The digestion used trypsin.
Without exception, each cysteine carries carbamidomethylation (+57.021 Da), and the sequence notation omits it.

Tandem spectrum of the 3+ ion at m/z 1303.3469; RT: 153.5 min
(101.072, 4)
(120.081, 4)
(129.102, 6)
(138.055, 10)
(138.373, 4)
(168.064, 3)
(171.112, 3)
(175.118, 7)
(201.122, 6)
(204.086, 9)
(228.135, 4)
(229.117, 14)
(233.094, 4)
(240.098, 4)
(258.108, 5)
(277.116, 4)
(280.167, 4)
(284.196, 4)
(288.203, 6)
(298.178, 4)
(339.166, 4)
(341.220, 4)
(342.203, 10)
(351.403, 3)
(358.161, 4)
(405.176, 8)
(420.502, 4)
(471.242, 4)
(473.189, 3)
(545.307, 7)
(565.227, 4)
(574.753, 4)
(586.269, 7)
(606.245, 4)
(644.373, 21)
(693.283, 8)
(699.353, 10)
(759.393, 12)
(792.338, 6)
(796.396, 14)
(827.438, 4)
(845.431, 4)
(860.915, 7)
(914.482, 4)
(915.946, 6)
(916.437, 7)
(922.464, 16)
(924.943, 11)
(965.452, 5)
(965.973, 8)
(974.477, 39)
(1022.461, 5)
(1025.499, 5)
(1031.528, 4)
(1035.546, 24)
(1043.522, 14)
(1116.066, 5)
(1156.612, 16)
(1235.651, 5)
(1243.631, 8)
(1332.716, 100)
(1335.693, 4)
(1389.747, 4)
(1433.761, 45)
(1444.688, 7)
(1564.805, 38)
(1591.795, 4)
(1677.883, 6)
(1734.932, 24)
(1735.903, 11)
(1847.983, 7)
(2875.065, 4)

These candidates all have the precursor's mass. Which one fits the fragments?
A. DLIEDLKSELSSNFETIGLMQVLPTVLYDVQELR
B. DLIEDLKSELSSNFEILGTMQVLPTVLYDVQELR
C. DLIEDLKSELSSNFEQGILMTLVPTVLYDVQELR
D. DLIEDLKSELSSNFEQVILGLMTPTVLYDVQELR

Option: D; peptide: DLIEDLKSELSSNFEQVILGLMTPTVLYDVQELR. Series b and y, matched ions: 23 for A, 23 for B, 24 for C and 31 for D.

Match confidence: almost certain
Labelled peaks: 175.118 = y1, 288.203 = y2, 545.307 = y4, 644.373 = y5, 759.393 = y6, 922.464 = y7, 1035.546 = y8, 1235.651 = y10, 1332.716 = y11, 1433.761 = y12, 1564.805 = y13, 1677.883 = y14, 1734.932 = y15, 1847.983 = y16, 229.117 = b2, 342.203 = b3, 471.242 = b4, 586.269 = b5, 699.353 = b6, 827.438 = b7, 914.482 = b8, 1043.522 = b9, 1156.612 = b10, 1243.631 = b11, 1444.688 = b13, 1591.795 = b14, 796.396 = b14++, 860.915 = b15++, 924.943 = b16++, 974.477 = b17++, 1116.066 = b20++, 1025.499 = b9-H2O, 915.946 = b16-H2O++, 916.437 = b16-NH3++, 965.973 = b17-NH3++, 201.122 = a2, 171.112 = LG internal, 228.135 = QV internal, 233.094 = MT internal, 240.098 = EQ-H2O internal, 258.108 = EQ internal, 277.116 = FE internal, 284.196 = ILG internal, 358.161 = IED internal, 405.176 = FEQ internal, 101.072 = Imm-Q, 120.081 = Imm-F